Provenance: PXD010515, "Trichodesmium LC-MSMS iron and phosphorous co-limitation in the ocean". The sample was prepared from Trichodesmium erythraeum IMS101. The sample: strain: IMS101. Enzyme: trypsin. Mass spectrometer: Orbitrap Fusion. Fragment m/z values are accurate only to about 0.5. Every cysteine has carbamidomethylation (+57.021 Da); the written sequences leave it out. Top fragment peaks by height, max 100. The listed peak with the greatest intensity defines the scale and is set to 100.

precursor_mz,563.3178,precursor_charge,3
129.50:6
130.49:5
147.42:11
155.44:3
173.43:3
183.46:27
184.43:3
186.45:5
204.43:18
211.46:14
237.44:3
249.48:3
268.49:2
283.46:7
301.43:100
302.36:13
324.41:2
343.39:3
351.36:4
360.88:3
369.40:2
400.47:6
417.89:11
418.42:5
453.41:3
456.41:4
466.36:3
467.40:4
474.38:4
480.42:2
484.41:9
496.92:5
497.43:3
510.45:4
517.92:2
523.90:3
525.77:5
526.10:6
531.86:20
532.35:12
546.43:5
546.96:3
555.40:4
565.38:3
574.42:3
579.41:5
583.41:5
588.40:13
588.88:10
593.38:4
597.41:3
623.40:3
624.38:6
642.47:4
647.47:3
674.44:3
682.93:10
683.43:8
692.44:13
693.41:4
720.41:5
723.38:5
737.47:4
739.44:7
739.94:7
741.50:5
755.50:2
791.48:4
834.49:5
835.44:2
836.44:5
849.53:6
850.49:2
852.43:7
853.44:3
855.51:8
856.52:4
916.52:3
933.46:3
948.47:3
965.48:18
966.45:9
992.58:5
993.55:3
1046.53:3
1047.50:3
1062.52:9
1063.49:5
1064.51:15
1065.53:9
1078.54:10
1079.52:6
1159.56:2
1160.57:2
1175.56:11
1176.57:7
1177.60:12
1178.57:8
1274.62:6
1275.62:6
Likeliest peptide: IPLGTDVHNVELVPGK
Probability: 99%
Mods: none
Elemental formula: C76H126N20O23
Theoretical neutral mass: 1686.9305 Da
Explained intensity: 31%
Protein: Large ribosomal subunit protein uL2 (rplB, Q110B0)
Position in protein: 135-150
Organism: Trichodesmium erythraeum
Order not fixed by the main ion series: I1-P2, G4-H8, N9-V10
Annotated peaks: 147.42 -> y1 | 204.43 -> y2 | 301.43 -> y3 | 400.47 -> y4 | 642.47 -> y6 | 855.51 -> y8 | 682.93 -> y13^2+ | 211.46 -> b2 | 324.41 -> b3 | 588.40 -> b11^2+ | 183.46 -> a2 | 856.52 -> y8 isotope